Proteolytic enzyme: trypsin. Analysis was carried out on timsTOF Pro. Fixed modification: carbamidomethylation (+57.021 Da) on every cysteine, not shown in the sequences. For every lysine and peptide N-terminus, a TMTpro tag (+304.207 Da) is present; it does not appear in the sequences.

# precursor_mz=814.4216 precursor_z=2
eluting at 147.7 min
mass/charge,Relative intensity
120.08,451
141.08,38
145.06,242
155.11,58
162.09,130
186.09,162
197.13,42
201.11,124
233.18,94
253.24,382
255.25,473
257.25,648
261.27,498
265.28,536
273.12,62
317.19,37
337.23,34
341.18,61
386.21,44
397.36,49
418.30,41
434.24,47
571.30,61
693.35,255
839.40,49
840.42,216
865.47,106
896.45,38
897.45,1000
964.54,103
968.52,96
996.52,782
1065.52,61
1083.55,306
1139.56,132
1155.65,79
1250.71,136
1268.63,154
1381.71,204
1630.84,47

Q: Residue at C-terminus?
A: Aspartate, i.e. D.

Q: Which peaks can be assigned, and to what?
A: b1 at 418.30, b3 at 693.35, b4 at 840.42, b5 at 897.45, b6 at 996.52, b7 at 1083.55, b9 at 1268.63, b10 at 1381.71, a6 at 968.52, GQ internal at 186.09, SGQ internal at 273.12, SGQL internal at 386.21, immonium F at 120.08

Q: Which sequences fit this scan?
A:
  LCDFGVSGQLID, probability 0.99

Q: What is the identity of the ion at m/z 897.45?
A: The m/z 897.45 peak is b5, meaning the first 5 residues (LCDFG), charge 1+.